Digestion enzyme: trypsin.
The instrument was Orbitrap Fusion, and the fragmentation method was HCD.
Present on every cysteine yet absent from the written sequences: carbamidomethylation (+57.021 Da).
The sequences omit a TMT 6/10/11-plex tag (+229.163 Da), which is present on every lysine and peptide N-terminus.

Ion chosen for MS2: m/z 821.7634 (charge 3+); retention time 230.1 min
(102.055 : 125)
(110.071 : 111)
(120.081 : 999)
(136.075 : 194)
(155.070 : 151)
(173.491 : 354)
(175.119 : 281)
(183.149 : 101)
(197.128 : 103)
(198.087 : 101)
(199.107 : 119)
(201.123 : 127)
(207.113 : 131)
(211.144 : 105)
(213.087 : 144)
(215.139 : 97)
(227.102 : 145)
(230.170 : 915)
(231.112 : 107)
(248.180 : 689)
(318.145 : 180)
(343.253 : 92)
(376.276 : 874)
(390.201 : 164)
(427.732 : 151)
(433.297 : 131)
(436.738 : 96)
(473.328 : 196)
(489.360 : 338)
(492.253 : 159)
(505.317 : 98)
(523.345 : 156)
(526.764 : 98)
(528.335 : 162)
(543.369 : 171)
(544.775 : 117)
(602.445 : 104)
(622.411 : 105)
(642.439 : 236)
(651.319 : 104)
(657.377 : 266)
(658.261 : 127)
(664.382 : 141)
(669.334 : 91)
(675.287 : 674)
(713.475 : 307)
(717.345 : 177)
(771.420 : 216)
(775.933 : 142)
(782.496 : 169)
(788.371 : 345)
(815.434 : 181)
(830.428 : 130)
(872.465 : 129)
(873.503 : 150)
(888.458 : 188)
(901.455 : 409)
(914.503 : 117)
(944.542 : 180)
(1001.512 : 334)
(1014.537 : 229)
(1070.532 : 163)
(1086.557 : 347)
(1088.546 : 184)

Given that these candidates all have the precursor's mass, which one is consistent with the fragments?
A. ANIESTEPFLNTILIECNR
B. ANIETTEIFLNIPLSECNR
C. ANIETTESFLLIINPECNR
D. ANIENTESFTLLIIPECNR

Answer: D
Tally of matched b and y ions: 3 for A, 3 for B, 4 for C and 11 for D.

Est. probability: 99%
Peak assignments: {"175.119": "y1", "675.287": "y5", "788.371": "y6", "901.455": "y7", "1014.537": "y8", "528.335": "b3", "657.377": "b4", "771.420": "b5", "872.465": "b6", "1001.512": "b7", "1088.546": "b8", "658.261": "y5-17", "1070.532": "b8-18", "102.055": "immonium E", "120.081": "immonium F", "230.170": "whole tag"}
Probable co-eluting peptide: VLTVACAFTGEPTPEITWSR [z=3] - b3 543.369, b4 642.439, b5 713.475, b6 873.503, y7 888.458, b7 944.542, y9 1086.557